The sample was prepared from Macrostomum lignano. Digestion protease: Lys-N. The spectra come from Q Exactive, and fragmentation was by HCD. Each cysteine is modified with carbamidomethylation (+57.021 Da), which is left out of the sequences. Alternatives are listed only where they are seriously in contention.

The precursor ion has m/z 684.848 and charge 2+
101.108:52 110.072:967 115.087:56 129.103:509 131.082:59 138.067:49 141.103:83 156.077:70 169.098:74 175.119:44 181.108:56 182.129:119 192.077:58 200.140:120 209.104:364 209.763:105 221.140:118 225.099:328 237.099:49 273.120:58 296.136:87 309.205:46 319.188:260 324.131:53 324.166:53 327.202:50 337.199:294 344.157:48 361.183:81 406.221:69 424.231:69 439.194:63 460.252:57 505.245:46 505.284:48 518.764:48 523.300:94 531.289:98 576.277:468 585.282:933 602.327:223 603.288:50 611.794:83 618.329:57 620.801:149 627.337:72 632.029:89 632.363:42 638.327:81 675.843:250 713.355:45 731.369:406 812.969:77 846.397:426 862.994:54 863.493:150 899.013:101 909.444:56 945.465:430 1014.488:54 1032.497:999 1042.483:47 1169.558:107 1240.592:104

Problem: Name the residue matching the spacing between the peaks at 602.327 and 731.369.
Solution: The gap amounts to 129.042; the matching residue is glutamate (E) at residue mass 129.043.

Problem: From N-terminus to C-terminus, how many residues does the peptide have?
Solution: Length: 13 residues.

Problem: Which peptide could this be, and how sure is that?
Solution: {"KAHSVDEAAVARD": "99%"}

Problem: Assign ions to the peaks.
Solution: 1032.497 y10, 110.072 immonium H, 585.282 y11²⁺, 576.277 y11-H2O²⁺, 945.465 y9, 846.397 y8, 731.369 y7, 209.104 int(AH), 225.099 int(HS), 337.199 b3, 319.188 b3-H2O, 675.843 prec-H2O²⁺, 602.327 y6, 620.801 y12²⁺, 200.140 b2, 182.129 b2-H2O, 1169.558 y11, 1240.592 y12, 531.289 y5, 523.300 b5, 296.136 int(AHS), 611.794 y12-H2O²⁺, 361.183 y3, 638.327 b6, 406.221 b4-H2O, 424.231 b4, 439.194 int(HSVD), 273.120 y2-NH3, 618.329 b12²⁺, 460.252 y4, 181.108 int(AH-CO), 909.444 b9, 1014.488 y10-H2O, 324.166 int(HSV), 101.108 a1, 505.284 b5-H2O, 344.157 y3-NH3, 309.205 a3, 713.355 y7-H2O

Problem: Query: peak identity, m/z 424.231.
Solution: The peak at m/z 424.231 belongs to b4, i.e. the first 4 residues (KAHS), charge 1+.

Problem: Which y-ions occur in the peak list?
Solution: y3, y4, y5, y6, y7, y8, y9, y10, y11 and y12.

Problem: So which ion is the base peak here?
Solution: The peak at m/z 1032.497 is y10: the last 10 residues (SVDEAAVARD), charge 1+.